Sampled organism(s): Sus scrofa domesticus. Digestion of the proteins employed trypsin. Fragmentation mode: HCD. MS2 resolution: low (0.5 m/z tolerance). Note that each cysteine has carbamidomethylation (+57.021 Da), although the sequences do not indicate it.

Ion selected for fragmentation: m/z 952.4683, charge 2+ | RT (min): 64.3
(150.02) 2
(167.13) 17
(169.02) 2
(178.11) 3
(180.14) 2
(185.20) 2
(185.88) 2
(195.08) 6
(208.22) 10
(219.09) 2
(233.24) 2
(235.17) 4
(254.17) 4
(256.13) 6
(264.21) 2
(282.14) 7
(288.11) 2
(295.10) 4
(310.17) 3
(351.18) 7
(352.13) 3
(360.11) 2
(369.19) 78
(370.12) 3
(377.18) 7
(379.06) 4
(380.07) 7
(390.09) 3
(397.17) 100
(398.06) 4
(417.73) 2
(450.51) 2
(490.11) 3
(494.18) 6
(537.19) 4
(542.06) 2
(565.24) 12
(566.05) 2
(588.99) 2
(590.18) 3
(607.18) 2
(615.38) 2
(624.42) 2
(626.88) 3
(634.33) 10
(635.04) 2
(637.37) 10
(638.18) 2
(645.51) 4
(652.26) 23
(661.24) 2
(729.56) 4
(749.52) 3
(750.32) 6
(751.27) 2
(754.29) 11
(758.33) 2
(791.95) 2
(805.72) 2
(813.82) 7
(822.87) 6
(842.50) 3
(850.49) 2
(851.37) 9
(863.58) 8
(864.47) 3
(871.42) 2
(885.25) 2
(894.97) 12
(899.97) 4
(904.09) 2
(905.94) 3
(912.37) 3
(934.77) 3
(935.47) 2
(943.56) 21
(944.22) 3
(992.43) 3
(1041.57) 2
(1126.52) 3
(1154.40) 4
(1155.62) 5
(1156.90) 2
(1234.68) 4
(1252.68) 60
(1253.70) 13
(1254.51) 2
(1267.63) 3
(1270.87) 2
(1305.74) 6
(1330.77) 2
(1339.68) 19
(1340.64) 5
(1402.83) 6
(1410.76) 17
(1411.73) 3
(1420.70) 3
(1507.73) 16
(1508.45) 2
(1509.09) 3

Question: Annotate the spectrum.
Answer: 377.18 -> y3 +RDS | 637.37 -> y5 +FL | 750.32 -> y6 +I | 863.58 -> y7 +I | 1155.62 -> y9 +YE | 1252.68 -> y10 +P | 626.88 -> y10²⁺ | 1339.68 -> y11 +S | 1410.76 -> y12 +A | 1507.73 -> y13 +P | 754.29 -> y13²⁺ | 851.37 -> y15²⁺ +GH | 894.97 -> y16²⁺ +S | 397.17 -> b4 | 494.18 -> b5 +P | 565.24 -> b6 +A | 652.26 -> b7 +S | 912.37 -> b9 +PY | 1041.57 -> b10 +E | 1154.40 -> b11 +I | 1267.63 -> b12 +I | 1234.68 -> y10-H2O | 185.20 -> b2-H2O | 379.06 -> b4-H2O | 369.19 -> a4 | 537.19 -> a6 | 1126.52 -> a11 | 634.33 -> b7-H2O or b12²⁺ | 943.56 -> precursor-H2O²⁺ | 398.06 -> b4 M+1 | 566.05 -> b6 M+1 | 638.18 -> y5 M+1 | 751.27 -> y6 M+1 | 864.47 -> y7 M+1 | 1253.70 -> y10 M+1 | 1340.64 -> y11 M+1 | 1411.73 -> y12 M+1

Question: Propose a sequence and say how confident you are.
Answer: DSGHPASPYEIIFLRDS
Reliability: 0.99
Competing matches: none

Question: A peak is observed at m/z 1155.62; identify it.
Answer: m/z 1155.62, ion y9, the last 9 residues (YEIIFLRDS), charge 1+.

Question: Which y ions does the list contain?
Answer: y3, y5, y6, y7, y9, y10, y11, y12, y13, y15 and y16.

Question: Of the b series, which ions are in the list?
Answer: b4, b5, b6, b7, b9, b10, b11 and b12.